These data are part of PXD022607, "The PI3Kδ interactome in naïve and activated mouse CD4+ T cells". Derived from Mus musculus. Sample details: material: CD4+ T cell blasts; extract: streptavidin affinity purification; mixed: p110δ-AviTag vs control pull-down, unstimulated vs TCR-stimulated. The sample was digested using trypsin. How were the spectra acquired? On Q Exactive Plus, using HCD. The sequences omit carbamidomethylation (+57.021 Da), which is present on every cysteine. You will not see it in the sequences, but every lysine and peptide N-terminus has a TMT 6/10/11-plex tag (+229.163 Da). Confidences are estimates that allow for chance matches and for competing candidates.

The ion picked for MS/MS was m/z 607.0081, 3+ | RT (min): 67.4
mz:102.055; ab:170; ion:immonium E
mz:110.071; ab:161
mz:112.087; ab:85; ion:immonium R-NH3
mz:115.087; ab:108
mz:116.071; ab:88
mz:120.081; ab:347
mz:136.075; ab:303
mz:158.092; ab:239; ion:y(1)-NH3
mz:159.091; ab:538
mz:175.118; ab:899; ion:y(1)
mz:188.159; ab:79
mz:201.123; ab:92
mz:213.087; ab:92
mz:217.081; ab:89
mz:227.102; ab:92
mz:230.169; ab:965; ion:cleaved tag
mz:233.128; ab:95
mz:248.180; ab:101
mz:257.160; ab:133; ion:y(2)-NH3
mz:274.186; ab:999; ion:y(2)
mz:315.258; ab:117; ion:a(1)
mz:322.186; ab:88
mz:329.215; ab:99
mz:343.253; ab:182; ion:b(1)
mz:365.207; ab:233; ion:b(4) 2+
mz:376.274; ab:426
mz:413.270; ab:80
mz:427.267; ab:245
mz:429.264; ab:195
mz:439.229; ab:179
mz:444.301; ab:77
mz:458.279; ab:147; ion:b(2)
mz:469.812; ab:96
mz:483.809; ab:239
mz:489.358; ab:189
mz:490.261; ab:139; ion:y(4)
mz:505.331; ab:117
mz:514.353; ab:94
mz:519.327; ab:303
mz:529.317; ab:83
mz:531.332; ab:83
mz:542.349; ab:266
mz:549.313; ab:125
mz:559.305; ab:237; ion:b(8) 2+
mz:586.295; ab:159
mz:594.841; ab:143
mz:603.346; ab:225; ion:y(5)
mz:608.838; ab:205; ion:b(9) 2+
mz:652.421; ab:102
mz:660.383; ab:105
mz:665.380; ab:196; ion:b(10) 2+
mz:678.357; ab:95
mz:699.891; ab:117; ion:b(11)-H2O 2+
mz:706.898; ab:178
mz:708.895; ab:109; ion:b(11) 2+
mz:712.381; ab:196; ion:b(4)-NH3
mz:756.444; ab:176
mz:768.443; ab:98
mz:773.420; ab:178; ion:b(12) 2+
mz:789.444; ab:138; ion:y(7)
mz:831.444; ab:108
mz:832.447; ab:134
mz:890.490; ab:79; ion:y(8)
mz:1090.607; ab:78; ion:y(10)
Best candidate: LDRDLSTSVLSEVR (confidence 99%)
Molecular formula: C74[13C]4H136N21[15N]O27; Error: -1.4 ppm; Share of listed intensity explained: 48%; Cleavages seen: 11 of 13; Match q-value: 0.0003; Residues the ladder does not order: R3-D4, L5-S6